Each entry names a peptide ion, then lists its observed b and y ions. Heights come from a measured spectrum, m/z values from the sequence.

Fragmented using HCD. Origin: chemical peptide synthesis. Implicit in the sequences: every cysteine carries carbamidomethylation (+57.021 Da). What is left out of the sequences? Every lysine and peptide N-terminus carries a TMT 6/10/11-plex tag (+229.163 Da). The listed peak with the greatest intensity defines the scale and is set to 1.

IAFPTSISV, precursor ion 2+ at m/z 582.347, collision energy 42
<peaks>
    [561.360 1.000] = b3
    [414.291 0.540] = b2
    [205.118 0.230] = y2
    [343.254 0.210] = b1
    [759.460 0.100] = b5
    [846.492 0.100] = b6
    [118.086 0.080] = y1
    [658.413 0.020] = b4
</peaks>

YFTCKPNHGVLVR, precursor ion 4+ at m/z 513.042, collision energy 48
<peaks>
    [175.119 1.000] = y1
    [393.234 0.909] = b1
    [543.361 0.636] = y5
    [540.302 0.523] = b2
    [387.271 0.273] = y3
    [579.823 0.273] = b5^2+
    [486.340 0.182] = y4
    [641.350 0.159] = b3
    [274.187 0.136] = y2
    [680.420 0.114] = y6
    [685.371 0.114] = b7^2+
    [340.714 0.068] = y6^2+
    [794.463 0.068] = y7
    [801.380 0.068] = b4
    [891.516 0.068] = y8
</peaks>

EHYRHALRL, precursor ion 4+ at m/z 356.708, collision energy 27
<peaks>
    [464.777 1.000] = y7^2+
    [359.213 0.560] = b1
    [401.287 0.370] = y3
    [472.324 0.370] = y4
    [355.874 0.320] = y8^3+
    [318.170 0.250] = b5^3+
    [476.751 0.230] = b5^2+
    [288.203 0.220] = y2
    [383.246 0.210] = y6^2+
    [248.639 0.170] = b2^2+
    [305.195 0.170] = y5^2+
    [496.272 0.150] = b2
    [236.666 0.070] = y4^2+
    [533.307 0.070] = y8^2+
    [512.270 0.060] = b6^2+
    [609.383 0.060] = y5
    [310.187 0.050] = y7^3+
    [272.484 0.040] = b4^3+
    [341.849 0.040] = b6^3+
    [431.577 0.030] = b8^3+
    [568.812 0.020] = b7^2+
    [659.335 0.020] = b3
    [815.436 0.020] = b4
    [132.102 0.010] = y1
    [330.171 0.010] = b3^2+
</peaks>

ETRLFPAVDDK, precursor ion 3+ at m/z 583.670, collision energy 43
<peaks>
    [376.276 1.000] = y1
    [308.684 0.670] = b3^2+
    [491.303 0.590] = y2
    [606.330 0.560] = y3
    [359.213 0.330] = b1
    [705.398 0.300] = y4
    [873.488 0.300] = y6
    [629.853 0.290] = b9^2+
    [776.435 0.250] = y5
    [522.806 0.220] = b7^2+
    [687.367 0.210] = b10^2+
    [487.287 0.170] = b6^2+
    [460.260 0.160] = b2
    [695.898 0.160] = y10^2+
    [438.761 0.150] = b5^2+
    [572.340 0.110] = b8^2+
    [616.362 0.110] = b3
    [365.226 0.090] = b4^2+
    [437.248 0.070] = y6^2+
    [876.514 0.060] = b5
    [1044.604 0.060] = b7
    [729.446 0.050] = b4
    [1020.556 0.040] = y7
    [1258.699 0.040] = b9
    [1373.726 0.030] = b10
    [973.567 0.020] = b6
    [1133.640 0.020] = y8
    [1143.672 0.020] = b8
    [510.782 0.010] = y7^2+
</peaks>

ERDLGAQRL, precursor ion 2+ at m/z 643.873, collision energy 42
<peaks>
    [630.341 1.000] = b3
    [657.404 0.940] = y6
    [544.320 0.730] = y5
    [578.325 0.410] = b8^2+
    [500.275 0.370] = b7^2+
    [999.542 0.310] = b7
    [515.314 0.180] = b2
    [436.245 0.170] = b6^2+
    [871.484 0.160] = b6
    [772.431 0.150] = y7
    [288.203 0.110] = y2
    [400.727 0.110] = b5^2+
    [800.446 0.100] = b5
    [132.102 0.050] = y1
    [416.262 0.040] = y3
</peaks>

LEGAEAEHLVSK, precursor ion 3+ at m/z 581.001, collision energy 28
<peaks>
    [533.772 1.000] = b8^2+
    [562.376 0.720] = y3
    [590.314 0.710] = b9^2+
    [463.308 0.430] = y2
    [639.848 0.300] = b10^2+
    [675.460 0.270] = y4
    [929.478 0.250] = b7
    [406.763 0.200] = y5^2+
    [376.276 0.110] = y1
    [729.398 0.070] = b5
    [800.435 0.060] = b6
    [506.803 0.050] = y7^2+
    [683.364 0.040] = b11^2+
    [812.519 0.030] = y5
    [471.285 0.020] = y6^2+
    [472.297 0.020] = b2
    [600.355 0.020] = b4
    [635.354 0.020] = y10^2+
</peaks>